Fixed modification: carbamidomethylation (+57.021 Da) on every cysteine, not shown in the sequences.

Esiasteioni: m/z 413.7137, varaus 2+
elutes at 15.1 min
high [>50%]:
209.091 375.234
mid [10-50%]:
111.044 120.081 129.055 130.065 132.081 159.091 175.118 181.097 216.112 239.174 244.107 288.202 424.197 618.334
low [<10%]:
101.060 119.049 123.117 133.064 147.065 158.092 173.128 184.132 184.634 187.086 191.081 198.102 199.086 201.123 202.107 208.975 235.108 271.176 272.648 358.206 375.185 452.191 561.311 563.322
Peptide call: (-17.03)-QPGWSLR (confidence 99%)
Theoretical neutral mass: 825.4133 Da; Matched intensity: 74%; Cleavages seen: 5 of 6; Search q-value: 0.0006; Source protein: J domain-containing protein (dnajc13, Q54LZ3); Organism: Dictyostelium discoideum; Observed mass: 825.413 Da; Stretches of unproven order: Q1-P2
Identified fragments: 175.118 -> y1 | 288.202 -> y2 | 375.234 -> y3 | 561.311 -> y4 | 618.334 -> y5 | 209.091 -> b2 | 452.191 -> b4 | 158.092 -> y1-NH3 | 271.176 -> y2-NH3 | 358.206 -> y3-NH3 | 272.648 -> y4-NH3 2+ | 191.081 -> b2-H2O | 181.097 -> a2 | 424.197 -> a4 | 173.128 -> int. SL-CO | 201.123 -> int. SL | 216.112 -> int. GW-CO | 244.107 -> int. GW | 159.091 -> imm W

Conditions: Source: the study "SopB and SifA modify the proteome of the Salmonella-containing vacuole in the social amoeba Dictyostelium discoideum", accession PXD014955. Species in the dataset: Dictyostelium discoideum and Salmonella enterica subsp. enterica serovar Typhimurium str. 14028S. Sample conditions: fraction: gel slice 1. The protein sample was treated with trypsin for digestion. For these measurements the instrument was Q Exactive and fragmentation was done by HCD.